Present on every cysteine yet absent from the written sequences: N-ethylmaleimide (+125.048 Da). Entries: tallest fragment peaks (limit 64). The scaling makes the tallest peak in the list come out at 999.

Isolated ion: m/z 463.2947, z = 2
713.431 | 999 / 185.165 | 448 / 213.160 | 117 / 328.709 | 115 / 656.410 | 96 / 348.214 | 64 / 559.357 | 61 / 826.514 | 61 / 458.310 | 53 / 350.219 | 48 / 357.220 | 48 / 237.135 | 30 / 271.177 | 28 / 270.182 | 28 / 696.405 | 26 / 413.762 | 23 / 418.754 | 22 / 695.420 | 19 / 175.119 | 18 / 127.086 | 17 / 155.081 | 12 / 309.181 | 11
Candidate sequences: {"VIGPTGLLR": 0.99}
Modifications: none
Monoisotopic mass: 924.5757 Da
Precursor mass error: -0.9 ppm
Explained intensity: 95%
Observed mass: 924.575 Da
Order not fixed by the main ion series: G6-L8
Ions assigned:
ion	m/z
y(1)	175.119
y(4)	458.310
y(5)	559.357
y(6)	656.410
y(6)^2+	328.709
y(7)	713.431
y(7)^2+	357.220
y(8)	826.514
y(8)^2+	413.762
b(2)	213.160
b(3)	270.182
y(2)-NH3	271.177
y(7)-H2O	695.420
y(7)-NH3	696.405
y(7)-H2O^2+	348.214
a(2)	185.165
int. GP-CO	127.086
int. GP	155.081

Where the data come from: The study's record names Yarrowia lipolytica and Rhodotorula toruloides. Conditions of this sample: strain: IFO0880; material: cells; method: label-free data-dependent acquisition, Orbitrap Fusion Lumos. The proteins had been digested by trypsin. Fragmentation mode: HCD.